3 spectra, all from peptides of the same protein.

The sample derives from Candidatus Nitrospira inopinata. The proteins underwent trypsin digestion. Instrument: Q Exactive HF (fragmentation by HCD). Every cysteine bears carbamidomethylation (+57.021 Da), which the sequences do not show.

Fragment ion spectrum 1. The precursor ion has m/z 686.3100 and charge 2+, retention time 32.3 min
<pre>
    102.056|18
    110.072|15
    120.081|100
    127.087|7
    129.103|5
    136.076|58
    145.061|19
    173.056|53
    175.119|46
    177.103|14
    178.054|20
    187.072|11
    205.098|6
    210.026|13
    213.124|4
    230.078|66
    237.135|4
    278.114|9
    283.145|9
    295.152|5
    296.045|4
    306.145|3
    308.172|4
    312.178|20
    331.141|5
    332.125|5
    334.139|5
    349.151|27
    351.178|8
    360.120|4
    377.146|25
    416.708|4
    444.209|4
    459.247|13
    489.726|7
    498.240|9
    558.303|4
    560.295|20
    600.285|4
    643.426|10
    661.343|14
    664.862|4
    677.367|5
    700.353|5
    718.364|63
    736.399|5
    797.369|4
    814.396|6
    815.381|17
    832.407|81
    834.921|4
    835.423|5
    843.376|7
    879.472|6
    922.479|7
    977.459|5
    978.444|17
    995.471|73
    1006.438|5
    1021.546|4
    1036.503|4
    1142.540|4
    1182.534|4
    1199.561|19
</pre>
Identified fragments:
102.056 → immonium E
110.072 → immonium H
120.081 → immonium F
136.076 → immonium Y
145.061 → a1
173.056 → b1
175.119 → y1
177.103 → internal-GF-CO
205.098 → internal-GF
230.078 → b2
278.114 → internal-YN
295.152 → y2-NH3
312.178 → y2
349.151 → a3
377.146 → b3
416.708 → y7 2+
459.247 → y3
489.726 → y8-NH3 2+
498.240 → y8 2+
560.295 → y4
600.285 → y10 2+
661.343 → y5
700.353 → y6-H2O
718.364 → y6
814.396 → y7-H2O
815.381 → y7-NH3
832.407 → y7
977.459 → y8-H2O
978.444 → y8-NH3
995.471 → y8
1142.540 → y9
1182.534 → y10-NH3
1199.561 → y10
Putative IDs:
1. [Carbamyl]-EGFYNGTTFHR (confidence 90%)

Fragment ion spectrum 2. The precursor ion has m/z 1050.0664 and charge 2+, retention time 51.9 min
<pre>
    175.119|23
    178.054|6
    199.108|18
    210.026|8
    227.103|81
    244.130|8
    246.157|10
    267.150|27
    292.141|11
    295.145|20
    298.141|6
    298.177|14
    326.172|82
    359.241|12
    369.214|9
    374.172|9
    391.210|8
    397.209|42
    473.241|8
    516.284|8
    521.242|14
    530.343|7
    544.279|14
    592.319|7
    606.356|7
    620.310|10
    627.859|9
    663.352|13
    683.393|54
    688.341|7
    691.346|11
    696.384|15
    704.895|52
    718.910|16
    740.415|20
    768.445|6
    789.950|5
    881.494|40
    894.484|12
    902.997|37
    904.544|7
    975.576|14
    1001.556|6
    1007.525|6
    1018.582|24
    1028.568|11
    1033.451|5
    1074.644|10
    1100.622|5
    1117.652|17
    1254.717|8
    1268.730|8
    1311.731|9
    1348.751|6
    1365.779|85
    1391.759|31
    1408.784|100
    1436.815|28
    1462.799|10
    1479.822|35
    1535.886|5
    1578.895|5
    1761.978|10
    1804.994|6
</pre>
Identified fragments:
175.119 → y1
199.108 → internal-PE-CO
227.103 → internal-PE
246.157 → y2
267.150 → a2
292.141 → internal-PGH
295.145 → b2
326.172 → internal-PEV
359.241 → y3
374.172 → internal-FPE
391.210 → internal-PGHV
397.209 → internal-PEVA
473.241 → internal-FPEV
521.242 → b4
530.343 → y4
592.319 → a5
620.310 → b5
627.859 → y10 2+
663.352 → a6
691.346 → b6
696.384 → y12-NH3 2+
704.895 → y12 2+
740.415 → y13 2+
789.950 → y14 2+
894.484 → y16-NH3 2+
902.997 → y16 2+
904.544 → y7
1001.556 → y8-NH3
1018.582 → y8
1100.622 → y9-NH3
1117.652 → y9
1254.717 → y10
1311.731 → y11
1391.759 → y12-NH3
1408.784 → y12
1462.799 → y13-NH3
1479.822 → y13
1578.895 → y14
1804.994 → y16
Putative IDs:
1. FFPEVAPGHVNNFLK[Carbamyl]LAR (confidence 85%)
2. other (confidence 15%)

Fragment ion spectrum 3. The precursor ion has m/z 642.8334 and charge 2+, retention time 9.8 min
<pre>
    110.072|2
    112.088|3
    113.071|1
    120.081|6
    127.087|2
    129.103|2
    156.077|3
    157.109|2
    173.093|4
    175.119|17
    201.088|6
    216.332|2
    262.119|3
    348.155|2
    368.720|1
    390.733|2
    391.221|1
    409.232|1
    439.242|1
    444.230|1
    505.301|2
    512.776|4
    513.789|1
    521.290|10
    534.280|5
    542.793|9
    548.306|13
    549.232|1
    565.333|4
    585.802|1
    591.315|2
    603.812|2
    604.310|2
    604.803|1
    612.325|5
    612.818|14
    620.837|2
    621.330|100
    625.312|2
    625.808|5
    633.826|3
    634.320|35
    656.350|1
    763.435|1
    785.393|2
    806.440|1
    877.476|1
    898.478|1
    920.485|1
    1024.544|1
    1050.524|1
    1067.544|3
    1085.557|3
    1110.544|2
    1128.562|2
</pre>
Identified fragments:
110.072 → immonium H
112.088 → immonium R-NH3
120.081 → immonium F
157.109 → y1-H2O
173.093 → a2
175.119 → y1
201.088 → b2
348.155 → b3
368.720 → y5 2+
391.221 → internal-PHR
534.280 → y8-NH3 2+
542.793 → y8 2+
548.306 → y4-NH3
549.232 → b5
565.333 → y4
633.826 → precursor-H2O 2+
634.320 → precursor-NH3 2+
806.440 → y6-NH3
920.485 → y7-NH3
1067.544 → y8-NH3
1110.544 → b9
Putative IDs:
1. AEFNSK[Carbamyl]PHRR (confidence 90%)

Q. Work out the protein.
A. Peptidyl-prolyl cis-trans isomerase (ppiB, A0A0S4KTT3).

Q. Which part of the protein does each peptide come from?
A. FFPEVAPGHVNNFLKLAR (28-45), EGFYNGTTFHR (46-56), AEFNSKPHRR (89-98).

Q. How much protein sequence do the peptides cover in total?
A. They cover 39 of 170 residues (23%).